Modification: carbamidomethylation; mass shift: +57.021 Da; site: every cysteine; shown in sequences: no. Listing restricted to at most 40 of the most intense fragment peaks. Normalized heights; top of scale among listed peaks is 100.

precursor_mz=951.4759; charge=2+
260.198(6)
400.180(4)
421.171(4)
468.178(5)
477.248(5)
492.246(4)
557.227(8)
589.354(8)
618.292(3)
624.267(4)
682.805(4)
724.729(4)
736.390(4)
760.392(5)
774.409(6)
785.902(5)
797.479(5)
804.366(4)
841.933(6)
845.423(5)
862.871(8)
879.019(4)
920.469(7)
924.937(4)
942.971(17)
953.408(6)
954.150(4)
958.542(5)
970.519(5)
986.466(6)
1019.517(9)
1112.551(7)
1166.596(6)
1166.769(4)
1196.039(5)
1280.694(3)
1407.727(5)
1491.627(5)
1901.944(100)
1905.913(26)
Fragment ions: {"1901.944": "precursor", "589.354": "y4", "1166.596": "y9", "260.198": "y2", "785.902": "y12(2+)", "1407.727": "y11", "736.390": "y5"}
Top hit: TTEYQLSTLEM[Oxidation]K[hydroxyisobutyryl]DIK - 0.35 or TTEYQLSTLEM[Oxidation]KDIK[hydroxyisobutyryl] - 0.05 or anything else - 0.60
Same sequence; the site is what is uncertain.
Neutral mass: 1900.937 Da

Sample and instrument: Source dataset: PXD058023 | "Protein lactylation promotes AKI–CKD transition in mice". Species of origin: Mus musculus. Sample conditions: material: kidney. Proteins were digested with trypsin. The instrument was timsTOF Pro. These are deconvoluted peaks, so an ion of higher charge, the precursor included, can appear at its 1+ m/z.